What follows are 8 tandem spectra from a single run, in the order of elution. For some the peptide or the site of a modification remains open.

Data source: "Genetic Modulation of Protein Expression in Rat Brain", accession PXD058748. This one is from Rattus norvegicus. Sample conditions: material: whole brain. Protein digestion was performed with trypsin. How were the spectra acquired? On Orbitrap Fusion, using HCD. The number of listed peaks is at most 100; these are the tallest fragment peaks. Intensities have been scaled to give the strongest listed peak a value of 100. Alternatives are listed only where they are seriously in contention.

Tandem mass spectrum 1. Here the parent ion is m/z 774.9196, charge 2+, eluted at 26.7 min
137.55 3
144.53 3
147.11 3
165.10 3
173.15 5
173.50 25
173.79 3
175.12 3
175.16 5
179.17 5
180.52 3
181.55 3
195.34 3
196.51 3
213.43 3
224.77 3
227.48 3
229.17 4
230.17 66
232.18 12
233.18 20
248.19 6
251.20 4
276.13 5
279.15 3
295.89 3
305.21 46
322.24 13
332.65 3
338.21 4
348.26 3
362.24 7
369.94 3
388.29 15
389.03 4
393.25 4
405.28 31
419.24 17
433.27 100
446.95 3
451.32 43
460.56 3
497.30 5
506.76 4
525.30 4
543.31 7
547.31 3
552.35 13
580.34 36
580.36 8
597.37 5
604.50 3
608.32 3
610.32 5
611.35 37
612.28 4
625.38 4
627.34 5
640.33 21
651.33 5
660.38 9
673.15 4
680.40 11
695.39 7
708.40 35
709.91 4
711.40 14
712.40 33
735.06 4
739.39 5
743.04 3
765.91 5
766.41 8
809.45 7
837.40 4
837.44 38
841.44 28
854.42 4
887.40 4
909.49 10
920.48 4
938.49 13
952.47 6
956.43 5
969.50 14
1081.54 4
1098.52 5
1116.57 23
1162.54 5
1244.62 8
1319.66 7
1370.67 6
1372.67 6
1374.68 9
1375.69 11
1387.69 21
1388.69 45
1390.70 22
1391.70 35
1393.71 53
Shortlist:
1. [TMTpro]-QFQETC[Carbamidomethyl]K[TMTpro] 99%
Bond coverage: 6 of 6
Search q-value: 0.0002
Order not fixed by the main ion series: none
Assignments: 451.32 y1+ | 611.35 y2+ | 712.40 y3+ | 841.44 y4+ | 969.50 y5+ | 1116.57 y6+ | 433.27 b1+ | 580.34 b2+ | 708.40 b3+ | 837.44 b4+ | 938.49 b5+ | 1098.52 b6+ | 952.47 y5-NH3+ | 920.48 b5-H2O+ | 405.28 a1+ | 552.35 a2+ | 680.40 a3+ | 809.45 a4+ | 765.91 precursor-H2O++ | 766.41 precursor-NH3++ | 305.21 cleaved tag

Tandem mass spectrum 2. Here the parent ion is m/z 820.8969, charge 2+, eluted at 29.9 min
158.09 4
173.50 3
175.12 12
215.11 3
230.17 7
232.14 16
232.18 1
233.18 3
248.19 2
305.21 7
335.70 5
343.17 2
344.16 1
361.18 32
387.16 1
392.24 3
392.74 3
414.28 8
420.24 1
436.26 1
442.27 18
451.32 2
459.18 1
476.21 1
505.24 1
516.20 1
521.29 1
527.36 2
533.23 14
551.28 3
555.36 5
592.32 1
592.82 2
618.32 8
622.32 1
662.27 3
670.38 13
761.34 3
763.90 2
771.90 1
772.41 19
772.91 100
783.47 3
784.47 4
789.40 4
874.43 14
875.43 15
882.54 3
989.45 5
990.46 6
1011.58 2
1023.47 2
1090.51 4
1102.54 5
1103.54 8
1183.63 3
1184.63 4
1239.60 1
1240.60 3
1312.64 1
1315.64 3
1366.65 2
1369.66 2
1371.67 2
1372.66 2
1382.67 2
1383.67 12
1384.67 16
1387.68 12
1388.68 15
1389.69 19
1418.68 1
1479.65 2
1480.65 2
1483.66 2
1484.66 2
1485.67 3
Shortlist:
1. [TMTpro]-MDATANDITNDR 90%
Bond coverage: 6 of 11
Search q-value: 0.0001
Species: Rattus norvegicus
Order not fixed by the main ion series: T4-D7, T9-D11
Assignments: 175.12 y1+ | 505.24 y4+ | 618.32 y5+ | 1090.51 y10+ | 436.26 b1+ | 551.28 b2+ | 622.32 b3+ | 1023.47 b7+ | 158.09 y1-NH3+ | 387.16 y3-NH3+ | 305.21 cleaved tag

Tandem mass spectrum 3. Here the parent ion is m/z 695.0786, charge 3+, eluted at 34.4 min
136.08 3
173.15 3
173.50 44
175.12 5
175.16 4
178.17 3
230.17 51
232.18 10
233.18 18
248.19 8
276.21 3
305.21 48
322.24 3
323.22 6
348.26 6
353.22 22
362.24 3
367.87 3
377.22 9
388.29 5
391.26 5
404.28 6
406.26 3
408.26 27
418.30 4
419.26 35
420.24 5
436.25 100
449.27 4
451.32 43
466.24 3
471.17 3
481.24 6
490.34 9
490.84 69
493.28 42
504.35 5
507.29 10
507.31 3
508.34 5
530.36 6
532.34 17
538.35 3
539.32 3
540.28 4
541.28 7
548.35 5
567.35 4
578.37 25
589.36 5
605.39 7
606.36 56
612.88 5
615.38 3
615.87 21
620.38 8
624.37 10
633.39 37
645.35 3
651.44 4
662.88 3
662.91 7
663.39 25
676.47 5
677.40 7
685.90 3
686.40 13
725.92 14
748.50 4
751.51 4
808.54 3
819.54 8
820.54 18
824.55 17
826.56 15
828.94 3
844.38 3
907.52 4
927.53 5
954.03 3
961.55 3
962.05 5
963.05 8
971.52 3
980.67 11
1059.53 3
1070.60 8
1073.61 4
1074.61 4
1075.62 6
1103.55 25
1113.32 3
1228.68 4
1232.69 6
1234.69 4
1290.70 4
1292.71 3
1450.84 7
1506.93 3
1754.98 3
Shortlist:
1. [TMTpro]-NLTPEEDPK[TMTpro]K[TMTpro] 99%
Bond coverage: 8 of 9
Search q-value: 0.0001
Order not fixed by the main ion series: P8-K9
Assignments: 451.32 y1+ | 980.67 y3+ | 490.84 y3++ | 548.35 y4++ | 612.88 y5++ | 677.40 y6++ | 1450.84 y7+ | 725.92 y7++ | 419.26 b1+ | 532.34 b2+ | 633.39 b3+ | 1103.55 b7+ | 615.38 b3-H2O+ | 391.26 a1+ | 504.35 a2+ | 605.39 a3+ | 471.17 internal-PEED | 305.21 cleaved tag

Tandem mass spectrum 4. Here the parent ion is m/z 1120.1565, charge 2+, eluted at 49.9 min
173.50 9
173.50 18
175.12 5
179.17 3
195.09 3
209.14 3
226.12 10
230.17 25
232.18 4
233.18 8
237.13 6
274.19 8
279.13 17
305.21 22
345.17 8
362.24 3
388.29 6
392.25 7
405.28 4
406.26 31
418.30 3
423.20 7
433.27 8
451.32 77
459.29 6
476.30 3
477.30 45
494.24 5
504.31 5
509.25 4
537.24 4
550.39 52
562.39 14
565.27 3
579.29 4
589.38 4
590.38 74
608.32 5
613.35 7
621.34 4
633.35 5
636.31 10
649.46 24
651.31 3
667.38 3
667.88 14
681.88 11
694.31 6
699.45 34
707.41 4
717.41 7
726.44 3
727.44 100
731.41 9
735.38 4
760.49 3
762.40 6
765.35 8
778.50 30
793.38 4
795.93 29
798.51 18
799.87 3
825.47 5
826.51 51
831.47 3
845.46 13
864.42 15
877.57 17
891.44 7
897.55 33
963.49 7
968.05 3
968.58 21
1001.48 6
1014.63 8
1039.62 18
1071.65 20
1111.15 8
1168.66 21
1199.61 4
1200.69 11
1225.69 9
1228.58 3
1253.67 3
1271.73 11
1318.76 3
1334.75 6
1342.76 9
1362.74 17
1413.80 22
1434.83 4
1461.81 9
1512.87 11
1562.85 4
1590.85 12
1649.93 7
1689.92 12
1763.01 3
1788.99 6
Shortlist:
1. [TMTpro]-TALHVAAAEGHVEVVK[TMTpro] 99%
Bond coverage: 15 of 15
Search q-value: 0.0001
Species: Rattus norvegicus
Order not fixed by the main ion series: none
Assignments: 451.32 y1+ | 550.39 y2+ | 649.46 y3+ | 778.50 y4+ | 877.57 y5+ | 1014.63 y6+ | 1071.65 y7+ | 1200.69 y8+ | 1271.73 y9+ | 1342.76 y10+ | 1413.80 y11+ | 707.41 y11++ | 1512.87 y12+ | 1649.93 y13+ | 825.47 y13++ | 1763.01 y14+ | 406.26 b1+ | 477.30 b2+ | 590.38 b3+ | 727.44 b4+ | 826.51 b5+ | 897.55 b6+ | 968.58 b7+ | 1039.62 b8+ | 1168.66 b9+ | 1225.69 b10+ | 613.35 b10++ | 1362.74 b11+ | 681.88 b11++ | 1461.81 b12+ | 731.41 b12++ | 1590.85 b13+ | 795.93 b13++ | 1689.92 b14+ | 845.46 b14++ | 1788.99 b15+ | 760.49 y4-H2O+ | 459.29 b2-H2O+ | 562.39 a3+ | 699.45 a4+ | 798.51 a5+ | 1334.75 a11+ | 1562.85 a13+ | 1111.15 precursor-H2O++ | 195.09 internal-GH | 209.14 internal-HV-CO | 237.13 internal-HV | 423.20 internal-EGHV | 305.21 cleaved tag

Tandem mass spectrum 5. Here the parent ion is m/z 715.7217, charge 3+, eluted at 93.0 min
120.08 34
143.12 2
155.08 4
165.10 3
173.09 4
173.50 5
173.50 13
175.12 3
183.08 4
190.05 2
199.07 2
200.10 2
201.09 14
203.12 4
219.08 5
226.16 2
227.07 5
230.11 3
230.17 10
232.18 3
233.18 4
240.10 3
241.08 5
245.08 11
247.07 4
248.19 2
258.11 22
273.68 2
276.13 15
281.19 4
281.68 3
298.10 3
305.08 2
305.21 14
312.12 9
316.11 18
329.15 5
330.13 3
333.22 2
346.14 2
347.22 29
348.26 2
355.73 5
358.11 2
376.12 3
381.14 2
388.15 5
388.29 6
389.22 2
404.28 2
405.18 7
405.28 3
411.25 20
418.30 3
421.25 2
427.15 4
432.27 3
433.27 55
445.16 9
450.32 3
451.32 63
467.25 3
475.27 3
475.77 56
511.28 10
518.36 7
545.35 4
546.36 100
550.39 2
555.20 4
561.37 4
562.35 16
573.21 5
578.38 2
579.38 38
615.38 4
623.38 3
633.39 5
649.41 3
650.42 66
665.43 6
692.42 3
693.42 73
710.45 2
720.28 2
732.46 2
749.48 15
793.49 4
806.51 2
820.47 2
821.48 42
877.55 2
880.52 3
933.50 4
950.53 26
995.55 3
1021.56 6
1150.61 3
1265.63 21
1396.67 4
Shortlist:
1. [TMTpro]-QIFQEAEDMVAQK[TMTpro] 99%
Bond coverage: 12 of 12
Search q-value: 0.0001
Order not fixed by the main ion series: none
Assignments: 451.32 y1+ | 226.16 y1++ | 579.38 y2+ | 650.42 y3+ | 749.48 y4+ | 880.52 y5+ | 995.55 y6+ | 433.27 b1+ | 546.36 b2+ | 693.42 b3+ | 821.48 b4+ | 950.53 b5+ | 1021.56 b6+ | 1150.61 b7+ | 1265.63 b8+ | 1396.67 b9+ | 561.37 y2-H2O+ | 562.35 y2-NH3+ | 281.68 y2-NH3++ | 633.39 y3-NH3+ | 732.46 y4-NH3+ | 933.50 b5-NH3+ | 405.28 a1+ | 518.36 a2+ | 665.43 a3+ | 793.49 a4+ | 173.09 internal-EA-CO | 183.08 internal-EA-H2O | 200.10 internal-AQ | 201.09 internal-EA | 219.08 internal-DM-CO | 227.07 internal-ED-H2O | 230.11 internal-QE-CO | 240.10 internal-QE-H2O | 245.08 internal-ED | 247.07 internal-DM | 258.11 internal-QE | 276.13 internal-FQ | 298.10 internal-AED-H2O | 312.12 internal-EAE-H2O | 316.11 internal-AED | 329.15 internal-QEA | 330.13 internal-EAE | 346.14 internal-DMV | 358.11 internal-EDM-H2O | 376.12 internal-EDM | 389.22 internal-IFQ | 405.18 internal-FQE | 445.16 internal-EAED | 120.08 imm. F | 305.21 cleaved tag

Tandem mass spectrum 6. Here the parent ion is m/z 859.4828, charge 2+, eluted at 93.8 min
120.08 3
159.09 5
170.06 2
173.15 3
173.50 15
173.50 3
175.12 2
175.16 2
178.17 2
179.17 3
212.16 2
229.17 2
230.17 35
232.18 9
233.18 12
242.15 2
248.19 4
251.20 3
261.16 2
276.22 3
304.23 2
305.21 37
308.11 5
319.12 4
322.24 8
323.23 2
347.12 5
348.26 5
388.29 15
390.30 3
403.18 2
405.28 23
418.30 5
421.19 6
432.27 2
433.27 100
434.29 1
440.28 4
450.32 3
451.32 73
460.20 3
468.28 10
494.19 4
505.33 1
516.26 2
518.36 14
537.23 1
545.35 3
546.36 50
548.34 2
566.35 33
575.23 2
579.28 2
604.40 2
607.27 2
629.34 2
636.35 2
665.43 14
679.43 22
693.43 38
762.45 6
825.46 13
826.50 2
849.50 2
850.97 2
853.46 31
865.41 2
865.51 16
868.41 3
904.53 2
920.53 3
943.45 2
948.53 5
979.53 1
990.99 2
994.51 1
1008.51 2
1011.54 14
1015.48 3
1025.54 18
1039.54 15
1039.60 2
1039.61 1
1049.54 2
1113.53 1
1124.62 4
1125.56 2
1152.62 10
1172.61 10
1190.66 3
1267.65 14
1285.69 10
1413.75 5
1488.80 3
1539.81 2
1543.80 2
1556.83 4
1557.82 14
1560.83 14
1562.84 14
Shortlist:
1. [TMTpro]-QLFC[Carbamidomethyl]WLDK[TMTpro] 85%
2. [TMTpro]-QLFC[Carbamidomethyl]WIDK[TMTpro] 10%
Mass alone cannot separate the I and L versions.
Bond coverage: 7 of 7
Order not fixed by the main ion series: none
Assignments, assuming the first: 451.32 y1+ | 566.35 y2+ | 679.43 y3+ | 865.51 y4+ | 1025.54 y5+ | 1172.61 y6+ | 1285.69 y7+ | 433.27 b1+ | 546.36 b2+ | 693.43 b3+ | 853.46 b4+ | 1039.54 b5+ | 1152.62 b6+ | 1267.65 b7+ | 434.29 y1-NH3+ | 548.34 y2-H2O+ | 1008.51 y5-NH3+ | 405.28 a1+ | 518.36 a2+ | 665.43 a3+ | 825.46 a4+ | 1011.54 a5+ | 1124.62 a6+ | 850.97 precursor-NH3++ | 261.16 internal-LF | 308.11 internal-FC[Carbamidomethyl] | 319.12 internal-C[Carbamidomethyl]W-CO | 347.12 internal-C[Carbamidomethyl]W | 421.19 internal-LFC[Carbamidomethyl] | 460.20 internal-C[Carbamidomethyl]WL | 494.19 internal-FC[Carbamidomethyl]W | 575.23 internal-C[Carbamidomethyl]WLD | 607.27 internal-LFC[Carbamidomethyl]W | 120.08 imm. F | 159.09 imm. W | 305.21 cleaved tag

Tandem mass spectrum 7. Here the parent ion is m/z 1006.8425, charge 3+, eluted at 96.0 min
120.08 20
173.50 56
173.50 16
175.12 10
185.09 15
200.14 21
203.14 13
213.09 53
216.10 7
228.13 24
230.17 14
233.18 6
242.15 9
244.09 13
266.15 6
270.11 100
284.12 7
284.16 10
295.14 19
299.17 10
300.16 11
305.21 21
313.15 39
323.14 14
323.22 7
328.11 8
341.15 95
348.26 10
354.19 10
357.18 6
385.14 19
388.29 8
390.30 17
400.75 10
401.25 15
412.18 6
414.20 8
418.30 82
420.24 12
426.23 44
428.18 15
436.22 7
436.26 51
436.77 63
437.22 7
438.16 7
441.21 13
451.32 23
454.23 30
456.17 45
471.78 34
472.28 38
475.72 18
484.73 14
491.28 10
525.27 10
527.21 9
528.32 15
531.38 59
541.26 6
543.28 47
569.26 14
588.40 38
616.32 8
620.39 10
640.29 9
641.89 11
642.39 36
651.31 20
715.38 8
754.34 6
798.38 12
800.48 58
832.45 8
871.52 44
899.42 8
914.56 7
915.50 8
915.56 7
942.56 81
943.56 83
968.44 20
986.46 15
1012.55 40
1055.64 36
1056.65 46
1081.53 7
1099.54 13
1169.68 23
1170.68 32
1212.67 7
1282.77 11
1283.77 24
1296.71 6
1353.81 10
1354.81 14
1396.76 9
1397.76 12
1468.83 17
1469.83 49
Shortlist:
1. [TMTpro]-DAC[Carbamidomethyl]FTSLMNTLM[Oxidation]TSLPSLVQQQGR 55%
2. [TMTpro]-DAC[Carbamidomethyl]FTSLM[Oxidation]NTLMTSLPSLVQQQGR 35%
Positional isomers that this scan does not fully resolve.
Species: Rattus norvegicus
Assignments, assuming the first: 175.12 y1+ | 616.32 y5+ | 715.38 y6+ | 915.50 y8+ | 1012.55 y9+ | 1212.67 y11+ | 420.24 b1+ | 491.28 b2+ | 651.31 b3+ | 798.38 b4+ | 899.42 b5+ | 986.46 b6+ | 1099.54 b7+ | 1396.76 y13-CH4SO+ | 968.44 b6-H2O+ | 1081.53 b7-H2O+ | 120.08 imm. F | 305.21 cleaved tag | 1397.76 y13-CH4SO+ isotope

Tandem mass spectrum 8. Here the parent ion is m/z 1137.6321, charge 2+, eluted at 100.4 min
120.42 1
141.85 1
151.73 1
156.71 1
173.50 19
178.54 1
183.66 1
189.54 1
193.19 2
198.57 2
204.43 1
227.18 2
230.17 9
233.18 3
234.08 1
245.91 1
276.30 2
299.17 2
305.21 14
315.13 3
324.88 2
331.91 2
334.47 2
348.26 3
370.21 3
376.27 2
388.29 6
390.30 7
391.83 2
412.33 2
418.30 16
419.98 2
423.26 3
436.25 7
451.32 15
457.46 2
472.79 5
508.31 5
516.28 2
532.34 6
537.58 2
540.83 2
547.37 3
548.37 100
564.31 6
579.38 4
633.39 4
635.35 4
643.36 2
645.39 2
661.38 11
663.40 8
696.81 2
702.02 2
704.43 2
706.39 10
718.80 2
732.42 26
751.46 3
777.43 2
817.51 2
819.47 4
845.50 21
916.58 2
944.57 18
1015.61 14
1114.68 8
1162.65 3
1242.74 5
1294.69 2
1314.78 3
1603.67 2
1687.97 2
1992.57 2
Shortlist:
1. [TMTpro]-MQAAITELMVMTAQK[TMTpro] 90%
Bond coverage: 9 of 14
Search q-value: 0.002
Species: Rattus norvegicus
Order not fixed by the main ion series: T6-L8, M9-M11, T12-A13
Assignments: 451.32 y1+ | 579.38 y2+ | 751.46 y4+ | 436.25 b1+ | 564.31 b2+ | 635.35 b3+ | 706.39 b4+ | 819.47 b5+ | 1162.65 b8+ | 633.39 y3-NH3+ | 305.21 cleaved tag
Probably mixed in: [TMTpro]-INEAIVAVQAIIADPK[TMTpro], charge 2, m/z 1137.19; its peaks: 532.34 b2+ | 548.37 y2+ | 661.38 b3+ | 663.40 y3+ | 732.42 b4+ | 845.50 b5+ | 944.57 b6+ | 1015.61 b7+ | 1114.68 b8+ | 1242.74 b9+